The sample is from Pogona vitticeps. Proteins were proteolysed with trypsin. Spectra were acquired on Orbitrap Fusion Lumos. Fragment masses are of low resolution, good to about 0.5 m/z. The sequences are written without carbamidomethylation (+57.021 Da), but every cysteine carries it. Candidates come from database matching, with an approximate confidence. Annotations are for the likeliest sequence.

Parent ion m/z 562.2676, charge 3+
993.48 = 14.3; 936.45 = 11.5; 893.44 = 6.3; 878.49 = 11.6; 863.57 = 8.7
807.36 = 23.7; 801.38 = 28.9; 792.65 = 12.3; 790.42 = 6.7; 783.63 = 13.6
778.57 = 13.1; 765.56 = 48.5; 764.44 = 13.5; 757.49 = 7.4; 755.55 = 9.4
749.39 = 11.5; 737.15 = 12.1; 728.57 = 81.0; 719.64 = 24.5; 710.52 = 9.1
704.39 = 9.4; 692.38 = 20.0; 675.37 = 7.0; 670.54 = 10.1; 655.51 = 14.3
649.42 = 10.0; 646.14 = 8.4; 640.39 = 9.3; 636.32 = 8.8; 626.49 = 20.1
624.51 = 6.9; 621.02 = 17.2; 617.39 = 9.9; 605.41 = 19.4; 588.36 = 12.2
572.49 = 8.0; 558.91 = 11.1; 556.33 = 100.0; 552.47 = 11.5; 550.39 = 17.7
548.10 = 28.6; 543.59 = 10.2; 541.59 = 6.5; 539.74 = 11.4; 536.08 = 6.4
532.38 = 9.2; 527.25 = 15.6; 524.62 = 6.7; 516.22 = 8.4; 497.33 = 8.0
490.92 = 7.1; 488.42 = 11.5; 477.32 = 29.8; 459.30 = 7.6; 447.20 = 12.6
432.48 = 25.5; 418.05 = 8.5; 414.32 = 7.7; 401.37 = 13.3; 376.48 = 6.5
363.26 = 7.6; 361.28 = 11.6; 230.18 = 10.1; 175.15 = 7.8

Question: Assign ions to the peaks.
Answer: 175.15 -> y1 +R; 363.26 -> y3 +TS; 477.32 -> y4 +N; 605.41 -> y5 +Q; 692.38 -> y6 +S; 807.36 -> y7 +D; 936.45 -> y8 +E; 728.57 -> y12^2+; 792.65 -> y13^2+ +Q; 230.18 -> b2 +TQ; 636.32 -> b5 +SRY; 749.39 -> b6 +L; 878.49 -> b7 +E; 993.48 -> b8 +D; 497.33 -> b8^2+; 459.30 -> y4-H2O; 588.36 -> y5-NH3; 675.37 -> y6-NH3; 790.42 -> y7-NH3; 488.42 -> b8-H2O^2+; 556.33 -> parent-H2O^3+

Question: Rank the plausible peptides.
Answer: TQSRYLEDSQNTSR
Confidence: very strong

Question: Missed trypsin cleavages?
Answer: 1 skipped, after R4.

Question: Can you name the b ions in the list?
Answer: b2, b5, b6, b7 and b8.